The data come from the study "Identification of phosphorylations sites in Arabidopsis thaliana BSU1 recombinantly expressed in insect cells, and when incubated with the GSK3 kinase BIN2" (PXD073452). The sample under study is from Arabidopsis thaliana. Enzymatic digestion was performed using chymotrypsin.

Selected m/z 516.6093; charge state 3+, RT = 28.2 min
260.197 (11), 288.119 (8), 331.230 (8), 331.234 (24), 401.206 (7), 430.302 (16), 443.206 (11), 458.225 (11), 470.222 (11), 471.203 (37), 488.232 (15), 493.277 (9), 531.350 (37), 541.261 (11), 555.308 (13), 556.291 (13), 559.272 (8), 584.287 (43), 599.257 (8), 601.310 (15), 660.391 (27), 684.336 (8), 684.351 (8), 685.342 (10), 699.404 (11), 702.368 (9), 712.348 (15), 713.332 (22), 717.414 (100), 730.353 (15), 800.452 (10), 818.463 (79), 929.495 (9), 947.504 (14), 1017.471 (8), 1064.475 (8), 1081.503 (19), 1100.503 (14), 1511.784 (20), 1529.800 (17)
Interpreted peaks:
- 260.197: y2
- 331.234: y3
- 430.302: y4
- 531.350: y5
- 660.391: y6
- 717.414: y7
- 818.463: y8
- 947.504: y9
- 488.232: b4
- 601.310: b5
- 730.353: b6
- 1017.471: b9
- 699.404: y7-H2O
- 800.452: y8-H2O
- 929.495: y9-H2O
- 470.222: b4-H2O
- 471.203: b4-NH3
- 584.287: b5-NH3
- 712.348: b6-H2O
- 713.332: b6-NH3
- 1100.503: b10-H2O
- 288.119: internal ETG
- 401.206: internal LETG
What it could be:
1. QAKC[+57.0215]LETGETVAIK (99%)
Chemical formula: C65H114N18O23S | Calculated monoisotopic mass: 1546.8025 Da | Intensity explained: 74% | Bond coverage: 9 of 13 | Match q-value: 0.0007 | Precursor neutral mass: 1546.806 Da | Specificity: one end was not made by the enzyme | Residues the ladder does not order: Q1-C4, I13-K14